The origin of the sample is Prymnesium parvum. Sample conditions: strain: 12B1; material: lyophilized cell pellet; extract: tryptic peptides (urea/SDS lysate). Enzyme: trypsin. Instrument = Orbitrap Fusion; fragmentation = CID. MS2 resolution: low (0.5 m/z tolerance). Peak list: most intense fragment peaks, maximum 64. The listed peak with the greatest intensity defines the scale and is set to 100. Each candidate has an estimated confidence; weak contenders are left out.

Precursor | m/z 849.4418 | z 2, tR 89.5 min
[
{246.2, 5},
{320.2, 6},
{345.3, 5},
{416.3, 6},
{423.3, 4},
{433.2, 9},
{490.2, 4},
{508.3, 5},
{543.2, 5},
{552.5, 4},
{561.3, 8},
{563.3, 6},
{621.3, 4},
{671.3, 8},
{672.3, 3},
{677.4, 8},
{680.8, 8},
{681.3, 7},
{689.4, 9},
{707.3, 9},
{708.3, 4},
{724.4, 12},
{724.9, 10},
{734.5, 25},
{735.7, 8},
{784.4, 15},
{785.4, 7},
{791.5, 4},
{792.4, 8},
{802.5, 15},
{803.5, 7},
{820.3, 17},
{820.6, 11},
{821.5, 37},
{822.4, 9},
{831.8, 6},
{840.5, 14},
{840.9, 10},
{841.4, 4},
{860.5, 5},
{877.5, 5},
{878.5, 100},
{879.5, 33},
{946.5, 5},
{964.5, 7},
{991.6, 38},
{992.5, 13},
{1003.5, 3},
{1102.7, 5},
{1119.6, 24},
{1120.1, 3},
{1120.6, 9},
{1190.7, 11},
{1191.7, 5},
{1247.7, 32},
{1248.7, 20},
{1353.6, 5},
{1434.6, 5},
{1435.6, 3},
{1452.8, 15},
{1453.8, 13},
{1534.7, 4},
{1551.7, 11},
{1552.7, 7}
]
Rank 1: SYSIGAQLGSGNFAVVK
P(correct): 0.99
Alternatives: n/a
Backbone bonds with an ion: 15 of 16
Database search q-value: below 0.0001
Protein match: Protein kinase domain-containing protein (AB1Y20_015708, A0AB34K279)
Species: Prymnesium parvum
Neutral mass: 1696.869 Da
Residues whose order the peaks leave open: S1-Y2
Peak labels: y2 246.2, b3-H2O 320.2, y3 345.3, y4 416.3, a4 423.3, b4-H2O 433.2, b5-H2O 490.2, b5 508.3, b6-H2O 561.3, y5 563.3, y6 677.4, y14 2+ 680.8, b7-H2O 689.4, b7 707.3, b7 iso1 708.3, y15 2+ 724.4, y7 734.5, y7 iso1 735.7, a8 792.4, b8-H2O 802.5, b8 820.3, y8 821.5, y8 iso1 822.4, precursor-H2O 2+ 840.5, b9 877.5, y9 878.5, y9 iso1 879.5, b10-H2O 946.5, b10 964.5, y10 991.6, y10 iso1 992.5, b11-H2O 1003.5, y11-NH3 1102.7, y11 1119.6, y12 1190.7, y12 iso1 1191.7, y13 1247.7, y13 iso1 1248.7, b14 1353.6, b15 1452.8, b15 iso1 1453.8, b16-NH3 1534.7, b16 1551.7, b16 iso1 1552.7